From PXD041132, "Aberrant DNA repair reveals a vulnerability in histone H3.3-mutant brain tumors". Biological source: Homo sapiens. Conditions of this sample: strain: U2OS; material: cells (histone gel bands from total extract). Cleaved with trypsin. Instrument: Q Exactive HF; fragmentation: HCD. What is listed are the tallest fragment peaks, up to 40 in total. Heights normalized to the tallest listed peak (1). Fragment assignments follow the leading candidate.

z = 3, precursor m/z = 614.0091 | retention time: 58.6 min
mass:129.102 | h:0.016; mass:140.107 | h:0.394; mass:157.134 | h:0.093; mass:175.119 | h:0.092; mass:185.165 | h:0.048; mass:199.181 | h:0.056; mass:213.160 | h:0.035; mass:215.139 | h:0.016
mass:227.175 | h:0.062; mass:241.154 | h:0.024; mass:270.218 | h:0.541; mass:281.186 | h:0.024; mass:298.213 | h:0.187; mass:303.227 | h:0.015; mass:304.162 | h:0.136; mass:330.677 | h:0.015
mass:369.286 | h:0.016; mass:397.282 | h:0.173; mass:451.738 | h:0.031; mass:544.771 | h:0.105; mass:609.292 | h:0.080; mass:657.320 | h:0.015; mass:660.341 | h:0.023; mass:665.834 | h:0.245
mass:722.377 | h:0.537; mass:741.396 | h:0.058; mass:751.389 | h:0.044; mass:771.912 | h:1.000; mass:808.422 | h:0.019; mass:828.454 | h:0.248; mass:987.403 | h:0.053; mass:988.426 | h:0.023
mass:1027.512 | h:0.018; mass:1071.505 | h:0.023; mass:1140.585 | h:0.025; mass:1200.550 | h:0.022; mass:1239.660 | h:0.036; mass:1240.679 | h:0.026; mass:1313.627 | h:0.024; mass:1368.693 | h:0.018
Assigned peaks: y1+ +R = 175.119 | y2+ +E = 304.162 | y5+ +RAE = 660.341 | y5++ = 330.677 | y7++ +LE = 451.738 | y9++ +GE = 544.771 | y10++ +E = 609.292 | y11++ +L = 665.834 | y12++ +I = 722.377 | y13++ +V = 771.912 | y14++ +L = 828.454 | b2+ +K(+56.03)L = 298.213 | b3+ +V = 397.282 | y9-NH3+ = 1071.505 | y10-NH3+ = 1200.550 | y11-NH3+ = 1313.627 | y11-NH3++ = 657.320 | b2-NH3+ = 281.186 | b5-H2O++ = 303.227 | a1+ = 157.134 | a2+ = 270.218 | a3+ = 369.286 | internal LV-CO = 185.165 | internal IL-CO = 199.181 | internal LV = 213.160 | internal IL = 227.175
Peptide candidates:
  K(+56.03)LVILEGELERAEER (prob. 0.90)
Mods: propionylation on K1
Molecular formula: C80H138N22O27
Calculated mass: 1839.0102 Da
Precursor error: -2.6 ppm
Intensity explained: 83%
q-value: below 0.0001
Source protein: Tropomyosin alpha-4 chain (TPM4, P67936)
Position in protein: 132-146
Measured neutral mass: 1839.005 Da
Order taken from the database: G7-E8, L9-E10, R11-E13